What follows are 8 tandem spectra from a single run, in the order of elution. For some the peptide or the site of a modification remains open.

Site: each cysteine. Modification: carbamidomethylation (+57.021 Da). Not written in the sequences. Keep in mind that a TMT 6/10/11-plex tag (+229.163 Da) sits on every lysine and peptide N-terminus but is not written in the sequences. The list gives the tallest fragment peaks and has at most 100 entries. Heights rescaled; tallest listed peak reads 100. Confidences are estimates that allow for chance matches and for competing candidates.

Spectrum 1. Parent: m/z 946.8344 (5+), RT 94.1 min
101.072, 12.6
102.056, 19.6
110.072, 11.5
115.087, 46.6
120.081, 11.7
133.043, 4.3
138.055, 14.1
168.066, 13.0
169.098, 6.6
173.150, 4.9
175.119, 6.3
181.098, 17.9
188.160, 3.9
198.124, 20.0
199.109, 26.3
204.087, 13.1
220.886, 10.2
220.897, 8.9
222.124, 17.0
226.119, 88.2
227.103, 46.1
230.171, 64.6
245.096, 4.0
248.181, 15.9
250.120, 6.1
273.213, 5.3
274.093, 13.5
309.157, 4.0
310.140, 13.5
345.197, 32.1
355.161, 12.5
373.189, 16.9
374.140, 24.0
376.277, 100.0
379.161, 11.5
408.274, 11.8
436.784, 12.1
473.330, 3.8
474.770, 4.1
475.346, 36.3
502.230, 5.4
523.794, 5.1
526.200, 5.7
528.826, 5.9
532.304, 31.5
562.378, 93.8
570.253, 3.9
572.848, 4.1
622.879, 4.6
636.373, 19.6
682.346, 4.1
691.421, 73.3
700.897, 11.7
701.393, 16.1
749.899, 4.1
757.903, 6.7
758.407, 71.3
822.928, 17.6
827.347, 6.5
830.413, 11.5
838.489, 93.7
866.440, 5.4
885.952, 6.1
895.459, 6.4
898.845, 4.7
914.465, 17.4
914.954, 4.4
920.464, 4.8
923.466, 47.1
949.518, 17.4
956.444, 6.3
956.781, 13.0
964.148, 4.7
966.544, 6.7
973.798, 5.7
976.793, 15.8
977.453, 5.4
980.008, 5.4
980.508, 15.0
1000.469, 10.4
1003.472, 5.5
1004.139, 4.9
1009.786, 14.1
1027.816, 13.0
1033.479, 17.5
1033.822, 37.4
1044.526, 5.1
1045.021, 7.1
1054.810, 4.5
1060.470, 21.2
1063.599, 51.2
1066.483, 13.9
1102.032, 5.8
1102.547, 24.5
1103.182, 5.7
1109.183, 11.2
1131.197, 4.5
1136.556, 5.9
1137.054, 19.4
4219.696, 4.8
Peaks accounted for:
ion	m/z
immonium Q	101.072
immonium E	102.056
immonium F	120.081
immonium C(cam)	133.043
int(PQ-CO)	198.124
int(PE-CO)	199.109
int(PQ)	226.119
int(PE)	227.103
tag ion	230.171
int(M[+15.9949]P)	245.096
b1	345.197
int(PQF)	373.189
int(PEM[+15.9949])	374.140
y1	376.277
b3++	408.274
b4++	436.784
y6-H2O++	474.770
y2	475.346
int(PQFE)	502.230
y7-NH3++	523.794
b6++	528.826
y7++	532.304
y3	562.378
b8++	636.373
y4	691.421
b9++	700.897
b9++ isotope	701.393
b10-NH3++	749.899
b10++	758.407
b11++	822.928
y5	838.489
b12++	866.440
b13-H2O++	885.952
b14-H2O++	914.465
b14-NH3++	914.954
b14++	923.466
y6-NH3	949.518
y6	966.544
b15++	980.008
b16++	1044.526
b16++ isotope	1045.021
y7	1063.599
y16-NH3++	1066.483
b18-H3PO4++	1136.556
Sequence: DLKGPSSQEDESGGLEDS[+79.9663]PDRGACST[+79.9663]PEM[+15.9949]PQFESVK
How sure: 65%
Lower-ranked matches: DLKGPSSQEDESGGLEDS[+79.9663]PDRGACS[+79.9663]TPEM[+15.9949]PQFESVK (25%); DLKGPSSQEDESGGLEDSPDRGACS[+79.9663]T[+79.9663]PEM[+15.9949]PQFESVK (5%)
Too few site-determining ions to place the modification firmly.
Organism: Mus musculus

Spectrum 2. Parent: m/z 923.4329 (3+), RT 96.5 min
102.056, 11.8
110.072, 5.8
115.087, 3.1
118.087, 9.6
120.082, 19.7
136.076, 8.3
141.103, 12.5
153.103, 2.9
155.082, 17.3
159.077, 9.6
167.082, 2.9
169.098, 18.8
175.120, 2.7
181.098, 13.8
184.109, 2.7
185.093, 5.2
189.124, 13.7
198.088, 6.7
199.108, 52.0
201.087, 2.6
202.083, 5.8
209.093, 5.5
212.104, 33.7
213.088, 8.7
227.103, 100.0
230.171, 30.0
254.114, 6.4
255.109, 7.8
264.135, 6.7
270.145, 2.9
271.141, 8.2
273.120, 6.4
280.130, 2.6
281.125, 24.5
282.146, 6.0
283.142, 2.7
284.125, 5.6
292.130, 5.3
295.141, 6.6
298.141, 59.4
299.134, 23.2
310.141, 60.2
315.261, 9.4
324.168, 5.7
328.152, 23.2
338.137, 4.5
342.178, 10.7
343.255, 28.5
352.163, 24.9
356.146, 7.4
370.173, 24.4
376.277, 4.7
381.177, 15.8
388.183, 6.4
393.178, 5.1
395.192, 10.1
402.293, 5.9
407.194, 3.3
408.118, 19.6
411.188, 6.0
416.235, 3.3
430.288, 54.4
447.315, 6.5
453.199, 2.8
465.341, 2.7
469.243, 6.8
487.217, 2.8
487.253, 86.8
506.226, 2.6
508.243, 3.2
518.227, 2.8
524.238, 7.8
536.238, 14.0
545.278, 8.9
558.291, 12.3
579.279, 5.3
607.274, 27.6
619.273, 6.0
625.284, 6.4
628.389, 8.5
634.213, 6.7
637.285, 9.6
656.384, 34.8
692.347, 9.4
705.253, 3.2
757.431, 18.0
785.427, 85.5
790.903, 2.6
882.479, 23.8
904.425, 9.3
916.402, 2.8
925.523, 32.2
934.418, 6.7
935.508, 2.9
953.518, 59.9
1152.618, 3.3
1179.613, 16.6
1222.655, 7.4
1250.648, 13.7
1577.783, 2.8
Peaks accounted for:
ion	m/z
immonium E	102.056
y1	118.087
y2	189.124
int(GGS)	202.083
int(PGG)	212.104
tag ion	230.171
int(GGSA)	273.120
int(EPA-H2O)	280.130
int(APGG)	283.142
int(EPA)	298.141
int(PGGS)	299.134
int(PET-H2O)	310.141
a1	315.261
int(PET)	328.152
int(PEE-H2O)	338.137
b1	343.255
int(PEE)	356.146
int(PGGSA)	370.173
int(EPAP)	395.192
a2	402.293
int(PET[+79.9663])	408.118
b2	430.288
int(PEEP)	453.199
y6-H2O	469.243
y6	487.253
int(PEEPA)	524.238
y7	558.291
int(PEAPET)	625.284
a4	628.389
int(PET[+79.9663]PE)	634.213
b4	656.384
int(PET[+79.9663]PEA)	705.253
a5	757.431
b5	785.427
b6	882.479
a7	925.523
b7-H2O	935.508
b7	953.518
b9	1179.613
a10	1222.655
b10	1250.648
b13	1577.783
Sequence: LSPEEPAPEAPETPET[+79.9663]PEAPGGSAV
How sure: 80%
Lower-ranked matches: LSPEEPAPEAPET[+79.9663]PETPEAPGGSAV (15%)
Too few site-determining ions to place the modification firmly.
Organism: Mus musculus

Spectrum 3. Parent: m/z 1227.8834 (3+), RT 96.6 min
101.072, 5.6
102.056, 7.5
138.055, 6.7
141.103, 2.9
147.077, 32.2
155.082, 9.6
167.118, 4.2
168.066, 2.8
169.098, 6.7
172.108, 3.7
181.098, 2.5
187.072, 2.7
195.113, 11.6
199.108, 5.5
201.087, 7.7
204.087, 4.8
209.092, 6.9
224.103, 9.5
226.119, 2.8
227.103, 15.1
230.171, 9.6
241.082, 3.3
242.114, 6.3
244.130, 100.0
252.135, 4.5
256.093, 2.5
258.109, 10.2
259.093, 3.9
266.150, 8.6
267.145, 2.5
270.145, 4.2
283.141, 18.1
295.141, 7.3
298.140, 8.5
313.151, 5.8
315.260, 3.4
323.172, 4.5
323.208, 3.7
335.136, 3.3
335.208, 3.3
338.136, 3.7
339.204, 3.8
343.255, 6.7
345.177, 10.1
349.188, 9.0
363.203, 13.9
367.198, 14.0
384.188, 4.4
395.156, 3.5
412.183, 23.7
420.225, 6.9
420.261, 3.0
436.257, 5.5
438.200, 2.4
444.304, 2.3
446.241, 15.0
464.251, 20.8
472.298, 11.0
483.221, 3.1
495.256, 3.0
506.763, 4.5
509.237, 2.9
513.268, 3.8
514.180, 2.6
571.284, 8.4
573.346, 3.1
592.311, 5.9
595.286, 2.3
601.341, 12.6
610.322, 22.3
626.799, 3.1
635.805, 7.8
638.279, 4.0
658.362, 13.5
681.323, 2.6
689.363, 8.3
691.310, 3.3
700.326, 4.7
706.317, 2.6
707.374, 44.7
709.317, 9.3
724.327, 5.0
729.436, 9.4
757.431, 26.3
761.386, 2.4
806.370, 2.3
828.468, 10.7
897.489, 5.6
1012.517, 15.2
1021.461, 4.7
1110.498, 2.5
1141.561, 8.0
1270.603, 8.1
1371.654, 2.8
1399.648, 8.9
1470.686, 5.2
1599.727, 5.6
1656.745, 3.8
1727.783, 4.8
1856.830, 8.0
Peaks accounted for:
ion	m/z
immonium Q	101.072
immonium E	102.056
int(AP-CO)	141.103
y1	147.077
int(PG)	155.082
int(PP-CO)	167.118
int(AP)	169.098
int(TP-H2O)	181.098
int(EG)	187.072
int(PP)	195.113
int(TP)	199.108
int(EA)	201.087
int(PGS-H2O)	224.103
y2-H2O	226.119
y2-NH3	227.103
tag ion	230.171
int(EE-H2O)	241.082
int(PGS)	242.114
y2	244.130
int(PAT-H2O)	252.135
int(QE)	258.109
int(EE)	259.093
int(APP)	266.150
int(PAT)	270.145
int(PGQ)	283.141
int(AEP)	298.140
int(PGSA)	313.151
a1	315.260
b1	343.255
y3	345.177
int(APPP)	363.203
int(PPAT)	367.198
int(PGQE)	412.183
a2	444.304
int(PPPAT)	464.251
b2	472.298
y5-H2O	495.256
int(PGQEP)	509.237
y5	513.268
a3	573.346
y6-H2O	592.311
b3	601.341
y6	610.322
int(PGQEPE)	638.279
b4	658.362
y7-H2O	689.363
y7	707.374
a5	729.436
b5	757.431
y8-NH3	761.386
b6	828.468
b7-H3PO4	897.489
b8-H3PO4	1012.517
b8	1110.498
b9-H3PO4	1141.561
b10-H3PO4	1270.603
b11-H3PO4	1399.648
b12-H3PO4	1470.686
b13-H3PO4	1599.727
b14-H3PO4	1656.745
b15-H3PO4	1727.783
Sequence: LEEGVAS[+79.9663]DEEEAEGAEPGSAPGQEPEAPPPATPQ
How sure: 99%
Modified residues: phosphorylation on S7
Chemical formula: C149[13C]4H235N37[15N]O65P
Backbone bonds with an ion: 13 of 33
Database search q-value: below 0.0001
Organism: Mus musculus

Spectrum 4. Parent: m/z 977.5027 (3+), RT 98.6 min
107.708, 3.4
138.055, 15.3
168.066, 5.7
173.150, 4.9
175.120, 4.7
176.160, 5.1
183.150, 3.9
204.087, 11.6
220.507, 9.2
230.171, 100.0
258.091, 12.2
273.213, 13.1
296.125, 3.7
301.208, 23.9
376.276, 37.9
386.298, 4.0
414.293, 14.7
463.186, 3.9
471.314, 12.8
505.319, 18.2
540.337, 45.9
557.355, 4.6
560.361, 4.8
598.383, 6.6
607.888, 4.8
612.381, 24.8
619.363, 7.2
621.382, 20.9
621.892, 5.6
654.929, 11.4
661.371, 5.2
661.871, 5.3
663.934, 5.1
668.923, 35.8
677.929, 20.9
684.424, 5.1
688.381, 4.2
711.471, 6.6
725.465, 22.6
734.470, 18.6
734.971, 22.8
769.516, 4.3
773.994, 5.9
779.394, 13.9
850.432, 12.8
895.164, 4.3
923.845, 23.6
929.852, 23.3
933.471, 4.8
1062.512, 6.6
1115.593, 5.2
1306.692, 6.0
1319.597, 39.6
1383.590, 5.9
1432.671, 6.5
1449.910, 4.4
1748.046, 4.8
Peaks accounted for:
ion	m/z
tag ion	230.171
int(PC)	258.091
a1	273.213
b1	301.208
y1	376.276
a2	386.298
b2	414.293
b3	471.314
y2	505.319
b4-H3PO4	540.337
b8-H3PO4++	612.381
y3	619.363
b8++	661.371
b8++ isotope	661.871
b9-H3PO4++	668.923
int(PTKQ)	684.424
b10-H3PO4++	725.465
b11-H3PO4++	773.994
y4	779.394
y5	850.432
y6-CH4SO	933.471
y7-CH4SO	1062.512
y9-CH4SO	1319.597
y9	1383.590
y10-CH4SO	1432.671
Sequence: ALGS[+79.9663]PTKQLLPCEM[+15.9949]ACNEK
How sure: 95%
Modified residues: phosphorylation on S4 and oxidation on M14
Chemical formula: C113[13C]12H212N28[15N]3O40PS3
Backbone bonds with an ion: 10 of 18
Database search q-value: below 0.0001
Organism: Mus musculus

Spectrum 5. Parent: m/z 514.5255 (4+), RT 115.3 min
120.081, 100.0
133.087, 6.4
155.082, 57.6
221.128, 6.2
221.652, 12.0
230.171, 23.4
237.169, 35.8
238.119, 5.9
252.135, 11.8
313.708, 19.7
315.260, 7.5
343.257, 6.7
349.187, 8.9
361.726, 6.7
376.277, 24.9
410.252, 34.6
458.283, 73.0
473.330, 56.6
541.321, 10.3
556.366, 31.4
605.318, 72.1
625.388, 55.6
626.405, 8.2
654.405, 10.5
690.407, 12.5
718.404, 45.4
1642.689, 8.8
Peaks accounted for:
ion	m/z
immonium F	120.081
int(PG)	155.082
tag ion	230.171
y2++	237.169
int(PGP)	252.135
a1	315.260
b1	343.257
int(PGPP)	349.187
y1	376.277
b2	458.283
y2	473.330
b3-CH4SO	541.321
y3-H3PO4	556.366
b3	605.318
b4-CH4SO	654.405
a4	690.407
b4	718.404
Sequence: IDM[+15.9949]IFTPGPPST[+79.9663]PK
How sure: 80%
Lower-ranked matches: IDM[+15.9949]IFT[+79.9663]PGPPSTPK (10%)
Too few site-determining ions to place the modification firmly.
Organism: Mus musculus

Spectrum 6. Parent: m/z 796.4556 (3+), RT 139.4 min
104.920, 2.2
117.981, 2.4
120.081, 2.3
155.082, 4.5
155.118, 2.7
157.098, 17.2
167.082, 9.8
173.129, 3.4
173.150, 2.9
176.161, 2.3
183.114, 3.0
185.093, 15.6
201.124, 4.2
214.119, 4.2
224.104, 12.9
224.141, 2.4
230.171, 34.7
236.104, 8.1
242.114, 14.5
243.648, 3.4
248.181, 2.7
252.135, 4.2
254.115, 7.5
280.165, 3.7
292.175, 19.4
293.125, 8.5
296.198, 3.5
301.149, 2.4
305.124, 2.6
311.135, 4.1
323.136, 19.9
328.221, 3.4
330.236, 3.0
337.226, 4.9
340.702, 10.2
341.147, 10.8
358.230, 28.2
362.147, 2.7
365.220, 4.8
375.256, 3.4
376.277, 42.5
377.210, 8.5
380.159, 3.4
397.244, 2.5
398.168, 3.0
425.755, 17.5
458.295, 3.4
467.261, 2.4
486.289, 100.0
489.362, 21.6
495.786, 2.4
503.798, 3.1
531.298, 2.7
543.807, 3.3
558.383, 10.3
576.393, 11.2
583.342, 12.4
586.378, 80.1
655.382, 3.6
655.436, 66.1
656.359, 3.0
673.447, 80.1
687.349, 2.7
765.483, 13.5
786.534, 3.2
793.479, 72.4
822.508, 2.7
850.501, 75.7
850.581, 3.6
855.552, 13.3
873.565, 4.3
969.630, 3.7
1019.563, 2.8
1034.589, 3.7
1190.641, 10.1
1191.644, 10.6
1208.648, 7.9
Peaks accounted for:
ion	m/z
int(GP)	155.082
int(PS-CO)	157.098
int(PS-H2O)	167.082
int(SL-CO)	173.129
int(SL-H2O)	183.114
int(PS)	185.093
int(SL)	201.124
int(GPS-H2O)	224.104
tag ion	230.171
int(GPS)	242.114
y4-H2O++	328.221
a1	330.236
y4++	337.226
b1	358.230
int(PPLG)	365.220
y1	376.277
a2	458.295
b2	486.289
y2	489.362
y3-H2O	558.383
y3	576.393
b3	583.342
y4-H2O	655.436
y4	673.447
a5	765.483
y5	786.534
b5	793.479
a6	822.508
b6	850.501
y6-H3PO4	855.552
b8	1034.589
b10-H2O	1190.641
b10-H2O isotope	1191.644
b10	1208.648
Sequence: QQPPLGPSSSLLS[+79.9663]LPSLK
How sure: 80%
Lower-ranked matches: QQPPLGPSS[+79.9663]SLLSLPSLK (5%); QQPPLGPSSS[+79.9663]LLSLPSLK (5%)
Too few site-determining ions to place the modification firmly.
Organism: Mus musculus

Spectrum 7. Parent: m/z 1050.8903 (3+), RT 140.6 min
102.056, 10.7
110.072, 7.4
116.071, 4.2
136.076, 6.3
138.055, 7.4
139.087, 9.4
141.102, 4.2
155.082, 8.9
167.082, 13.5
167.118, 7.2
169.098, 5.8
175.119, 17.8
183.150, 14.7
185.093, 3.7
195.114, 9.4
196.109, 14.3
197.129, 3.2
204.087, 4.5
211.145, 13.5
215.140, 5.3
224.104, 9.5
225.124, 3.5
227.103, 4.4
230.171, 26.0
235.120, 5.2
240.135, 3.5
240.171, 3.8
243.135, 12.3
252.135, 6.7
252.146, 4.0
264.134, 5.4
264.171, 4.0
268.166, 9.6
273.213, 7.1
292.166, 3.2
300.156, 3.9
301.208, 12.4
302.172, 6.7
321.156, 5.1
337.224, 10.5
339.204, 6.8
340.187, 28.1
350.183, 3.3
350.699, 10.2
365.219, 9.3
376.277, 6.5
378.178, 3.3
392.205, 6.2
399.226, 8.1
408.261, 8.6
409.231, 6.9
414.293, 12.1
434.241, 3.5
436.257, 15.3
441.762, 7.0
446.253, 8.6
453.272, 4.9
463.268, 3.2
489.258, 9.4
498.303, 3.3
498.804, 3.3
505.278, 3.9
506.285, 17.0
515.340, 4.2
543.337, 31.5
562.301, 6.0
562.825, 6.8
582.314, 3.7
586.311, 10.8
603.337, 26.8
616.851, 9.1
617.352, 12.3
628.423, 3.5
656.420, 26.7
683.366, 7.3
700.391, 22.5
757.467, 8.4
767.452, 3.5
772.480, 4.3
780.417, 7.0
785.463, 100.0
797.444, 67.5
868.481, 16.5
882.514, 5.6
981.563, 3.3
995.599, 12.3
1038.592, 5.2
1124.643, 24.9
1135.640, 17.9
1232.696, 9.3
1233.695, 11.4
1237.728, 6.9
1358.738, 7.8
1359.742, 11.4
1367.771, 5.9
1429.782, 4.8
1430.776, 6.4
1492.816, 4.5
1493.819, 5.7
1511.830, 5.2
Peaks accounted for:
ion	m/z
immonium E	102.056
immonium H	110.072
int(AP-CO)	141.102
int(PG)	155.082
int(PP-CO)	167.118
int(AP)	169.098
y1	175.119
int(PL-CO)	183.150
int(PP)	195.114
int(PL)	211.145
int(LE-CO)	215.140
int(LE-H2O)	225.124
int(EP)	227.103
tag ion	230.171
int(PH)	235.120
int(LE)	243.135
int(PPG)	252.135
int(PGL)	268.166
a1	273.213
int(PPP)	292.166
int(LEG)	300.156
b1	301.208
y5++	302.172
int(PGLA)	339.204
int(LEP)	340.187
y6++	350.699
int(PPGL)	365.219
y3-NH3	392.205
y7++	399.226
y3	409.231
b2	414.293
int(PPGLA)	436.257
int(LEPL)	453.272
y4-NH3	489.258
y4	506.285
a3	515.340
b3	543.337
int(PLELE)	582.314
y5-NH3	586.311
y5	603.337
y12++	616.851
y12++ isotope	617.352
a4	628.423
b4	656.420
y6-NH3	683.366
y6	700.391
a5	757.467
b5-H2O	767.452
y7-NH3	780.417
b5	785.463
y7	797.444
y8	868.481
b6	882.514
y9	981.563
b7	995.599
y10	1038.592
b8	1124.643
y11	1135.640
y12	1232.696
y12 isotope	1233.695
b9	1237.728
y14-H3PO4	1358.738
y14-H3PO4 isotope	1359.742
y15-H3PO4	1429.782
y15-H3PO4 isotope	1430.776
b12-H2O	1492.816
b12-H2O isotope	1493.819
Sequence: ALELEPLELEGSLAGS[+79.9663]PPGLAPPPPPHR
How sure: 95%
Modified residues: phosphorylation on S16
Chemical formula: C137[13C]4H226N34[15N]O44P
Backbone bonds with an ion: 20 of 27
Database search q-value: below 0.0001
Organism: Mus musculus

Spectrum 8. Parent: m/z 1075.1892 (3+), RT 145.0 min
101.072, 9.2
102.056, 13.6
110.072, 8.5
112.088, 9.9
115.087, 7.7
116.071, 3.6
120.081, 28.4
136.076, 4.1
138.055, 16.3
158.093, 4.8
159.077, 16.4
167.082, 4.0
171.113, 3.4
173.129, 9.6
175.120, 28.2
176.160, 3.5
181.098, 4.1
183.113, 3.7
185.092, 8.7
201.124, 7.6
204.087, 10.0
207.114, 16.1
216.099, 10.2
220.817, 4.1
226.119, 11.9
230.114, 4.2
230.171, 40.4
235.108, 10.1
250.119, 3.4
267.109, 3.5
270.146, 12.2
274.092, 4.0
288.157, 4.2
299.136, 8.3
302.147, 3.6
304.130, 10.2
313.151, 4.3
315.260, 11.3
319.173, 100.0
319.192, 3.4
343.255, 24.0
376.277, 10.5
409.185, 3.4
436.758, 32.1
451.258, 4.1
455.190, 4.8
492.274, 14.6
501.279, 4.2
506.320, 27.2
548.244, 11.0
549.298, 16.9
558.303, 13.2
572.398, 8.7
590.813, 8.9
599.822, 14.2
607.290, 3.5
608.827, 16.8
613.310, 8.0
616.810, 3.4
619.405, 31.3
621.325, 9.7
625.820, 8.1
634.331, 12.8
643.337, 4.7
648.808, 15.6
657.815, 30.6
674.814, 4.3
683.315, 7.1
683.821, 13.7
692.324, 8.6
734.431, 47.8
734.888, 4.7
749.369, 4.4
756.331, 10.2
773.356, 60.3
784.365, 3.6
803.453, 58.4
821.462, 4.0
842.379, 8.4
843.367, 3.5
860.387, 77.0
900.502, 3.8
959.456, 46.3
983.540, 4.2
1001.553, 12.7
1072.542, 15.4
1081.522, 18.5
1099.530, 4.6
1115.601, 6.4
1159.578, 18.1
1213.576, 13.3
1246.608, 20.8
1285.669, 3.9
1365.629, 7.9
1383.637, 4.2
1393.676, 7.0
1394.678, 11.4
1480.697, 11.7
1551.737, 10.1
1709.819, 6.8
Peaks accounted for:
ion	m/z
immonium Q	101.072
immonium R-NH3	112.088
immonium F	120.081
immonium Y	136.076
y1-NH3	158.093
int(SA)	159.077
int(SP-H2O)	167.082
int(SI-CO)	173.129
y1	175.120
int(SI-H2O)	183.113
int(SP)	185.092
int(SI)	201.124
int(SF-CO)	207.114
int(TN)	216.099
int(PQ)	226.119
int(SAA)	230.114
tag ion	230.171
int(SF)	235.108
int(SIS-H2O)	270.146
int(SIS)	288.157
y3-NH3	302.147
int(PTN)	313.151
a1	315.260
y3	319.173
b1	343.255
int(PQGGD)	455.190
b2	506.320
y6	548.244
b3	619.405
b4	734.431
y8-NH3	756.331
y8	773.356
b5-H3PO4	803.453
y9-H2O	842.379
y9-NH3	843.367
y9	860.387
b6-H3PO4	900.502
y10	959.456
b7-H3PO4	1001.553
y11	1072.542
b7-H2O	1081.522
b7	1099.530
b8-H3PO4	1115.601
y12	1159.578
b8	1213.576
y13	1246.608
b10-H2O	1383.637
y14	1393.676
y14 isotope	1394.678
y15	1480.697
y16	1551.737
y18	1709.819
Sequence: IYIDS[+79.9663]PTNTSISAASFSSLVSPQGGDGSR
How sure: 90%
Lower-ranked matches: IYIDSPT[+79.9663]NTSISAASFSSLVSPQGGDGSR (10%)
Too few site-determining ions to place the modification firmly.
Modified residues: phosphorylation on S5
Chemical formula: C132[13C]4H217N35[15N]O52P
Backbone bonds with an ion: 19 of 28
Organism: Mus musculus

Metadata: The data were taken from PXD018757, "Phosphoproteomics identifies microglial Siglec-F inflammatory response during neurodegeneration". The sample was sourced from Mus musculus. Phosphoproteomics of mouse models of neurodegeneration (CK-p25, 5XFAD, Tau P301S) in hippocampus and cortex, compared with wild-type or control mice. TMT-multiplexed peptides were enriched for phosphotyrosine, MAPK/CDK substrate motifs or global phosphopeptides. The sample: method: TMT labelled, phosphopeptide enrichment, LC-MS/MS. The proteins were cleaved with trypsin. The fragments were produced by HCD.